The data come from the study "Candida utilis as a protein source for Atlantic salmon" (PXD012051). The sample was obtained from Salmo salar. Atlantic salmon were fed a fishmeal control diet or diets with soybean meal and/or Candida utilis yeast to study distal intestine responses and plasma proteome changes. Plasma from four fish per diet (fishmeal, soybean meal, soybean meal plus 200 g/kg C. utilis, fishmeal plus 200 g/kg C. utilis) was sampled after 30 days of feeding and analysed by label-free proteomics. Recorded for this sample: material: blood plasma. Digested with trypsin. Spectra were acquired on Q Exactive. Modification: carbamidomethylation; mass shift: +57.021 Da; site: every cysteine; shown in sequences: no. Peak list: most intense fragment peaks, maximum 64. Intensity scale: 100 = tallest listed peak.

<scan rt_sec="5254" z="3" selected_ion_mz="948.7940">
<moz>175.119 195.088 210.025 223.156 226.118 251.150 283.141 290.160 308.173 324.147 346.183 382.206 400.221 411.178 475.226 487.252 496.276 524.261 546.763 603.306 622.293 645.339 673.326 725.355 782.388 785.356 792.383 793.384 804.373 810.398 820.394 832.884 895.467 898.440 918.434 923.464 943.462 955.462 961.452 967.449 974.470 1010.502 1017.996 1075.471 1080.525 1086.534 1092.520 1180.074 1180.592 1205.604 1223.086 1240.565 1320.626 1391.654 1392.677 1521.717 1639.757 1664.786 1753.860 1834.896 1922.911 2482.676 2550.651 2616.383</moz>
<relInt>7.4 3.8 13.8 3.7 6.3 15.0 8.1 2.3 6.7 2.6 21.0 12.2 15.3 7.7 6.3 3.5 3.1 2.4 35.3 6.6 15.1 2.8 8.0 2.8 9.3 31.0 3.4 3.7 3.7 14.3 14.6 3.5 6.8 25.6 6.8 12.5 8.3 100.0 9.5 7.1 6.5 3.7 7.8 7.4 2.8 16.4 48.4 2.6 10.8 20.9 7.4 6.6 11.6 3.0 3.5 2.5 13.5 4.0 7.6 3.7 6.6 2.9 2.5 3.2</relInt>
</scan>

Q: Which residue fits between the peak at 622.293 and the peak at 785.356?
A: Spacing 163.063 -> tyrosine (Y), residue mass 163.063.

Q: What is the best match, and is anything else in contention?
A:
1) GDKVSWHLSGLGSEADIHGLYFEGNR (99%)

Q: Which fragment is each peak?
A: y8 955.462, y9 1092.520, y9++ 546.763, y6 785.356, y7 898.440, y3 346.183, y10 1205.604, y20++ 1086.534, b4 400.221, y5 622.293, internal-HL 251.150, b16++ 820.394, b7 810.398, b16 1639.757, b8 923.464, b4-H2O 382.206, y11 1320.626, y18++ 961.452, a7 782.388, b3-H2O 283.141, b6 673.326, y19++ 1017.996, internal-SWH 411.178, y1 175.119, y22++ 1223.086, internal-IHG 308.173, y10++ 603.306, y4 475.226, internal-HG 195.088, internal-HL-CO 223.156, y14++ 804.373, b9 1010.502, y15++ 832.884, b5 487.252, b7-H2O 792.383, y12 1391.654, internal-WH 324.147, internal-SWHL 524.261